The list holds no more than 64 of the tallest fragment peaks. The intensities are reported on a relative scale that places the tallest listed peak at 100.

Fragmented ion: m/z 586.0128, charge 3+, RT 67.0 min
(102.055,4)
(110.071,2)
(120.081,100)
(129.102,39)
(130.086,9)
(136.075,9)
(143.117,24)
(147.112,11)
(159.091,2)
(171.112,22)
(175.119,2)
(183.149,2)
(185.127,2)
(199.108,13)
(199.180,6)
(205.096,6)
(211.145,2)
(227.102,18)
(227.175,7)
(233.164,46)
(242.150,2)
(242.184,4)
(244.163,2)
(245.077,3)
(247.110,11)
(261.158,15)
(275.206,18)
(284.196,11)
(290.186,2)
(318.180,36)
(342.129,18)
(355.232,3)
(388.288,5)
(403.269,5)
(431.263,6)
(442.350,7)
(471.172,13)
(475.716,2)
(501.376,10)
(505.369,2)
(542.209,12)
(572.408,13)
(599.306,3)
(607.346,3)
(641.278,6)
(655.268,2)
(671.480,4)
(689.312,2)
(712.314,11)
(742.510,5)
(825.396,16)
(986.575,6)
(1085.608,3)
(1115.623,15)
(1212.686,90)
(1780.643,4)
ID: IFGILPEDEAVALIKK 99%
Modified residues: none
Formula: C83H138N18O23
Precursor mass error: -0.9 ppm
Cleavages seen: 13 of 15
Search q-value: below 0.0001
Measured neutral mass: 1755.017 Da
Order not fixed by the main ion series: I1-F2, D8-E9
Identified fragments:
* 147.11 = y1
* 275.21 = y2
* 388.29 = y3
* 501.38 = y4
* 572.41 = y5
* 671.48 = y6
* 742.51 = y7
* 986.58 = y9
* 1115.62 = y10
* 1212.69 = y11
* 261.16 = b2
* 318.18 = b3
* 431.26 = b4
* 129.10 = y1-H2O
* 130.09 = y1-NH3
* 233.16 = a2
* 290.19 = a3
* 403.27 = a4
* 143.12 = int. GI-CO
* 171.11 = int. GI
* 183.15 = int. LP-CO
* 185.13 = int. AL
* 199.11 = int. PE-CO
* 199.18 = int. IL-CO
* 205.10 = int. FG
* 211.15 = int. LP
* 227.10 = int. PE
* 227.18 = int. IL
* 242.15 = int. AVA
* 242.18 = int. IK
* 245.08 = int. ED
* 284.20 = int. GIL
* 342.13 = int. PED
* 355.23 = int. AVAL
* 471.17 = int. PEDE
* 542.21 = int. PEDEA
* 641.28 = int. PEDEAV
* 102.06 = immonium E
* 120.08 = immonium F

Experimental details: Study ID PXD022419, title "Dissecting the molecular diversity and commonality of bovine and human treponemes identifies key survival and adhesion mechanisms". The sample: material: cell pellet. Enzymatic digestion was performed using trypsin. Instrument | Q Exactive.